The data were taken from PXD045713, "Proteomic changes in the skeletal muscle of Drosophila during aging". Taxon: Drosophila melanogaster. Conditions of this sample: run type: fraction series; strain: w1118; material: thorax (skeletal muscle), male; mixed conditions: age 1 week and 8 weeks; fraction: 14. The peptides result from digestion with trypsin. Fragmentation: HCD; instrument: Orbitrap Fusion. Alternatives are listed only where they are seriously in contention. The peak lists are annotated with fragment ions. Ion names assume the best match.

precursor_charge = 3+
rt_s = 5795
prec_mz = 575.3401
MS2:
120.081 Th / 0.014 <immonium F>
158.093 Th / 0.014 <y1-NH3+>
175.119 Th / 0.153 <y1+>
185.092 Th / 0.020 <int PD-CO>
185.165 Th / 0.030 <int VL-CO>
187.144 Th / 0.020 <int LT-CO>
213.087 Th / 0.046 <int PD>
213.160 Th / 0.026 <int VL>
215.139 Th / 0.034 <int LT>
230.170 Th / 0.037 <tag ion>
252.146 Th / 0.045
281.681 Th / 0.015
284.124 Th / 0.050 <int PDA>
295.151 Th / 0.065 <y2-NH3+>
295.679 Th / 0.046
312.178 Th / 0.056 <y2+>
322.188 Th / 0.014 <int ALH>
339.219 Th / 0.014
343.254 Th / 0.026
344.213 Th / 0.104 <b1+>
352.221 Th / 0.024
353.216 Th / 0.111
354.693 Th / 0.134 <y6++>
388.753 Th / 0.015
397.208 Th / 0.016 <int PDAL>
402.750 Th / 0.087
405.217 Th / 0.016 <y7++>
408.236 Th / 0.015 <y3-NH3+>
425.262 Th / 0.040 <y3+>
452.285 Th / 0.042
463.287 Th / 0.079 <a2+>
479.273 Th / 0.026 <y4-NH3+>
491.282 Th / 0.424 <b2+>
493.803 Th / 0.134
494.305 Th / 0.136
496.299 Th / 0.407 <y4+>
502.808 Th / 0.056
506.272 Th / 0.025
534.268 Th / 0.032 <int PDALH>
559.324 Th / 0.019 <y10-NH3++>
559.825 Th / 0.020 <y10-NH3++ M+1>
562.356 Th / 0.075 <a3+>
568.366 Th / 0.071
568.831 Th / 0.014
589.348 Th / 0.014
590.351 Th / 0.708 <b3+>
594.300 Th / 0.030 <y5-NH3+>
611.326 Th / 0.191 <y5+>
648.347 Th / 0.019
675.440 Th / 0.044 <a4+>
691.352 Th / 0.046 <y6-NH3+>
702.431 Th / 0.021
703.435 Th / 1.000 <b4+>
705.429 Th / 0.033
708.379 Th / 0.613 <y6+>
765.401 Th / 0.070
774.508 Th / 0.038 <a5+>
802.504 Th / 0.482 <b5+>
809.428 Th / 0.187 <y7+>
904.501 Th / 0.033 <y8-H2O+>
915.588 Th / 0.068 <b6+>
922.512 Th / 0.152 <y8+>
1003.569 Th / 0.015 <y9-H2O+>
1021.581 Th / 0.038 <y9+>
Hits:
  [+229.1629]-NFVLVLTPDALHR (prob. 99%)
PTMs: a TMT 6/10/11-plex tag on the N-terminus; Molecular formula: C77[13C]4H131N20[15N]O20; Theoretical neutral mass: 1722.9984 Da; Bond coverage: 12 of 12; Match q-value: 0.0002; Protein match: NAD(+) hydrolase sarm1 (Sarm, Q6IDD9); Position in protein: 893-905; Taxon: Drosophila melanogaster; Neutral mass: 1722.998 Da